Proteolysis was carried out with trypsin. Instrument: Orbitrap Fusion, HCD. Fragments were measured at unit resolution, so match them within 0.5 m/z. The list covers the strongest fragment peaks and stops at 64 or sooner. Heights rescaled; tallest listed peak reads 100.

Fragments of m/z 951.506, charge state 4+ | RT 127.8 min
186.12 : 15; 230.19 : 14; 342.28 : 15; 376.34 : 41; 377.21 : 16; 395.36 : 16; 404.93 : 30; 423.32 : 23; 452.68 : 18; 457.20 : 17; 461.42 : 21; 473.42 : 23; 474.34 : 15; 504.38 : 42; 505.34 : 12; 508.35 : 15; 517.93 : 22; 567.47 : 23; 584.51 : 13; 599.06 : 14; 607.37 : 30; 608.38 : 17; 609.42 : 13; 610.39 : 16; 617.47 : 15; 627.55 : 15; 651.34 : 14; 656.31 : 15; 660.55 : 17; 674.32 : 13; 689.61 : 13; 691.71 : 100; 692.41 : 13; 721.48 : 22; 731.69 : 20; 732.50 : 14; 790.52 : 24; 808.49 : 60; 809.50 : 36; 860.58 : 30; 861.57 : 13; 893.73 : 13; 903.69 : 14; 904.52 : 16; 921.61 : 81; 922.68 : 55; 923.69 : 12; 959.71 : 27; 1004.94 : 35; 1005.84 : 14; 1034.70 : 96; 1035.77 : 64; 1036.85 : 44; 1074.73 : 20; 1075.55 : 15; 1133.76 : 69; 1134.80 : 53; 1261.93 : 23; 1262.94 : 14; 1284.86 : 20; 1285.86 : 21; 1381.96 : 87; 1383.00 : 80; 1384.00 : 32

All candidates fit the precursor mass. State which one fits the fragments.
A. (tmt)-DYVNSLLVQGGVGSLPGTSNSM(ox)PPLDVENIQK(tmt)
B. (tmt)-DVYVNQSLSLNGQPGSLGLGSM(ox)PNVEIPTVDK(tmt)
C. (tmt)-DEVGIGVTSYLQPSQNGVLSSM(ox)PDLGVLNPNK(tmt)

Chosen: A ((tmt)-DYVNSLLVQGGVGSLPGTSNSM(ox)PPLDVENIQK(tmt)). Ion matches (b and y): 19 for A, 5 for B and 5 for C.

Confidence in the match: 98%
Identified fragments:
691.71	y10^2+
1034.70	b7
1381.96	y10
921.61	b6
1383.00	y10 13C
1133.76	b8
1035.77	b7 13C
808.49	b5
922.68	b6 13C
1134.80	b8 13C
504.38	y2
376.34	y1
809.50	b5 13C
404.93	b5^2+
860.58	y5
607.37	b3
959.71	y6
790.52	b5-H2O
567.47	b8^2+
1261.93	b9
517.93	b7^2+
721.48	b4
1284.86	y9
1074.73	y7
731.69	y4
904.52	b6-NH3
508.35	b2
617.47	y3
1075.55	y7 13C
1262.94	b9 13C
861.57	y5 13C
505.34	y2 13C